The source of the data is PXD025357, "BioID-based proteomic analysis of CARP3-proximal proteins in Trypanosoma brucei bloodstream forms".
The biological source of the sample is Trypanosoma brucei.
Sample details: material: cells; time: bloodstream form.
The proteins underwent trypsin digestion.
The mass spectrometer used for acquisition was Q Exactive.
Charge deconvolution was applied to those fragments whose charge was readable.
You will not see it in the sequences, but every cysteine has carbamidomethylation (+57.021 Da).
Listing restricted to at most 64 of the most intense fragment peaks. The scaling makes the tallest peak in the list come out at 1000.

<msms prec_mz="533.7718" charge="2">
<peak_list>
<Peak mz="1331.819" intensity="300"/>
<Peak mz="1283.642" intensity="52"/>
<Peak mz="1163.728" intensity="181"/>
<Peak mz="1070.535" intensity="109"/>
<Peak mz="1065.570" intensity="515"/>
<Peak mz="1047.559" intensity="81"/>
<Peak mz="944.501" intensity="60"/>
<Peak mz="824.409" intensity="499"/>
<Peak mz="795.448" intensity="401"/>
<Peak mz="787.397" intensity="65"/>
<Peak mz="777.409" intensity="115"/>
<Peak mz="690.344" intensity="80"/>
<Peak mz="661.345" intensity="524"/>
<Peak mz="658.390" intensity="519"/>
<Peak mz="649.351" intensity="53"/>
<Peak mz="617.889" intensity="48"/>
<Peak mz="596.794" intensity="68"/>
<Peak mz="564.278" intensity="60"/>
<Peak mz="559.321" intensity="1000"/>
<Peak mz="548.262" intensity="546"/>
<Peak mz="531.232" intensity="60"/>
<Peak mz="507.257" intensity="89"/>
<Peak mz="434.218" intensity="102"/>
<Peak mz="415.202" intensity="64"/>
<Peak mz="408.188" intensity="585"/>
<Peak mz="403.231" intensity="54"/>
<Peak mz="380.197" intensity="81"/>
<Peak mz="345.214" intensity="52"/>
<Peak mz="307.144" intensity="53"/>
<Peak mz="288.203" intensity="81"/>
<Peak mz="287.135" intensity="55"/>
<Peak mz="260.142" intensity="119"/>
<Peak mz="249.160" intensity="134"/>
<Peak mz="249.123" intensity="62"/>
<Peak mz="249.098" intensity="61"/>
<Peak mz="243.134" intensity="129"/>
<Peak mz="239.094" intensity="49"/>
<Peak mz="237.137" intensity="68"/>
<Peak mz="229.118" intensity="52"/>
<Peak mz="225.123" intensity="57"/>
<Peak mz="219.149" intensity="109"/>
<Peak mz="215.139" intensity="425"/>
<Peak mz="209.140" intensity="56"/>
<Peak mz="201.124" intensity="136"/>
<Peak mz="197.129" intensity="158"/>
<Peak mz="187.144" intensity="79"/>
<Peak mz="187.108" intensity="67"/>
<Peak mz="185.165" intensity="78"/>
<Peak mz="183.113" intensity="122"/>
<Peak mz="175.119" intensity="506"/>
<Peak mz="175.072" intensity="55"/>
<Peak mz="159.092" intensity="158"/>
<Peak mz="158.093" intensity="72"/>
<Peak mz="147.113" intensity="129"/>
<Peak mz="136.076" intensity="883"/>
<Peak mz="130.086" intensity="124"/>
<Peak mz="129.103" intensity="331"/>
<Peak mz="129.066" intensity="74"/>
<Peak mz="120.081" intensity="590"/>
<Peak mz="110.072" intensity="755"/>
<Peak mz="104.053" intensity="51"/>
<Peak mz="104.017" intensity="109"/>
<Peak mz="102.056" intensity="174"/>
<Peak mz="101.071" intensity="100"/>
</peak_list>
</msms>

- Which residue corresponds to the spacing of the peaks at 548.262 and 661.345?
  A gap of 113.083 fits leucine or isoleucine (L/I), residue mass 113.084.

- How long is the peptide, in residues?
  Residues: 8.

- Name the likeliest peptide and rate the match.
  1) ELYLNCVR 99%

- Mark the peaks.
  136.076 (Imm-Y), 548.262 (y4), 661.345 (y5), 175.119 (y1), 824.409 (y6), 215.139 (a2), 102.056 (a1), 243.134 (b2), 434.218 (y3), 158.093 (y1-NH3), 531.232 (y4-NH3), 225.123 (b2-H2O)

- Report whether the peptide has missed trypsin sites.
  None were missed.

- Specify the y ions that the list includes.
  y1, y3, y4, y5 and y6.

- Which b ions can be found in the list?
  b2.